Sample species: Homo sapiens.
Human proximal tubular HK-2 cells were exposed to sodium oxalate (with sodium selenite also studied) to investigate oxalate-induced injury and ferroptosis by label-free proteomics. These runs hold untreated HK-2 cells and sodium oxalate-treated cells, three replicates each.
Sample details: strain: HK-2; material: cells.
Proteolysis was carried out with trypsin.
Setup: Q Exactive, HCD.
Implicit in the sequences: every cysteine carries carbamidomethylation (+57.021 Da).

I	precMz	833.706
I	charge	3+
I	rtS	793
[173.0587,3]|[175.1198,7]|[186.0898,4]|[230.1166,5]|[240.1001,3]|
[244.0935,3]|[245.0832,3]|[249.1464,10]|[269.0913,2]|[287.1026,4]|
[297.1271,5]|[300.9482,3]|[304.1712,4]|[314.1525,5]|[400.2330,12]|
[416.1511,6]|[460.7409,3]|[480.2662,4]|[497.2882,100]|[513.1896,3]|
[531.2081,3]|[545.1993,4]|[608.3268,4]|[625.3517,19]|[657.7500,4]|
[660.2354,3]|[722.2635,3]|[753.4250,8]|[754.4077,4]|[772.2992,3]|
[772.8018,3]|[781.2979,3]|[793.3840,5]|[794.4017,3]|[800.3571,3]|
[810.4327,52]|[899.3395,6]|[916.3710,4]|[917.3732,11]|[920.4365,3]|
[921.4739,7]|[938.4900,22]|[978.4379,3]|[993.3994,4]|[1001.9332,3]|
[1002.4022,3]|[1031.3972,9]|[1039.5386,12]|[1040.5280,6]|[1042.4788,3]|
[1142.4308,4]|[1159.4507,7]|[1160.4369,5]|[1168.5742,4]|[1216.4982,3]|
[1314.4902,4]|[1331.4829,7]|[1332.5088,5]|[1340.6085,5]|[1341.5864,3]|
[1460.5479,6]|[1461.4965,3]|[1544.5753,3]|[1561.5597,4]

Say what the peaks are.
y4	497.2882
y7	810.4327
y8	938.4900
y5	625.3517
y9	1039.5386
y3	400.2330
y4²⁺	249.1464
b9	1031.3972
b10	1159.4507
y1	175.1198
y8-NH3	921.4739
b12	1331.4829
b8-H2O	899.3395
b4	416.1511
b13	1460.5479
internal-TQ	230.1166
y7-NH3	793.3840
y12	1340.6085
y10	1168.5742
b18-NH3²⁺	993.3994
y5-NH3	608.3268
y4-NH3	480.2662
b3	287.1026
internal-QG	186.0898
b12-NH3²⁺	657.7500
b12-NH3	1314.4902
b10-NH3	1142.4308
b14	1561.5597
internal-NE	244.0935
b14-NH3²⁺	772.8018
b14-NH3	1544.5753
b11	1216.4982
b2	173.0587
y18²⁺	1042.4788
y16²⁺	920.4365
b13-NH3²⁺	722.2635
b14-H2O²⁺	772.2992
b14²⁺	781.2979
b3-H2O	269.0913

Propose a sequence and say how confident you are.
DGNEEDKENQGDETQGQQPPQR (firm)

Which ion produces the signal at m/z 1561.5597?
The peak at m/z 1561.5597 is the ion b14, which here means the first 14 residues (DGNEEDKENQGDET), charge 1+.